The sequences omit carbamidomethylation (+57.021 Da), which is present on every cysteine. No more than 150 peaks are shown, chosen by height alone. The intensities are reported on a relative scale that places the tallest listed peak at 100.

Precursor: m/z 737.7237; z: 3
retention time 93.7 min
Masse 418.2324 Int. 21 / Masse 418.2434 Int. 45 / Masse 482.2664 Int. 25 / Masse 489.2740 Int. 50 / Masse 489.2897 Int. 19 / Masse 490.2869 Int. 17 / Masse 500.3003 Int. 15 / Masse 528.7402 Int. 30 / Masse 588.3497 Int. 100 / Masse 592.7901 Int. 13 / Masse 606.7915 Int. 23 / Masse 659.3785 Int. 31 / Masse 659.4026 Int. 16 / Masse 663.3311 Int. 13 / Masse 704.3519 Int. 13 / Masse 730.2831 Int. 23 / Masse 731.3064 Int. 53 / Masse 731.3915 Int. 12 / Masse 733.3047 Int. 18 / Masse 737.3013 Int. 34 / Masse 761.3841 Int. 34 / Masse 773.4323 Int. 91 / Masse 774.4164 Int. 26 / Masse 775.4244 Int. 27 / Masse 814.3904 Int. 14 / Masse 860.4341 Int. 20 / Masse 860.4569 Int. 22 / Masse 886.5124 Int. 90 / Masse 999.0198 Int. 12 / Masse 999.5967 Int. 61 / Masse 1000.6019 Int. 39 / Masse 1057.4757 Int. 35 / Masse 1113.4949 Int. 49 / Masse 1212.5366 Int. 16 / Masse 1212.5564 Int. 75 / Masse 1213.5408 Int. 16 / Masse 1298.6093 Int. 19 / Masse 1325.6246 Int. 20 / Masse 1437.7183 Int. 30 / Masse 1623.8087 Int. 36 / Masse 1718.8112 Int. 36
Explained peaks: 418.2434 -> y4, 489.2740 -> y5, 588.3497 -> y6, 659.3785 -> y7, 773.4323 -> y8, 886.5124 -> y9, 999.5967 -> y10, 500.3003 -> y10^2, 999.0198 -> y20^2, 731.3064 -> b7, 1113.4949 -> b11, 1212.5564 -> b12, 1325.6246 -> b13, 1623.8087 -> b16, 1000.6019 -> y10+i
Top candidate: ITCTN(-nh3)GTPIDGVLINAVASVGR
ID confidence: very weak
Measured neutral mass: 2210.149 Da

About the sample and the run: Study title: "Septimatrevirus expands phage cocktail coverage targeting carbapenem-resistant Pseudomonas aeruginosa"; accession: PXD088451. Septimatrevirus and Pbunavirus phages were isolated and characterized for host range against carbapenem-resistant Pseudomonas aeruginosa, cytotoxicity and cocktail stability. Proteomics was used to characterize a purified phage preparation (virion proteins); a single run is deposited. The digest was prepared with trypsin. Which instrument? timsTOF HT.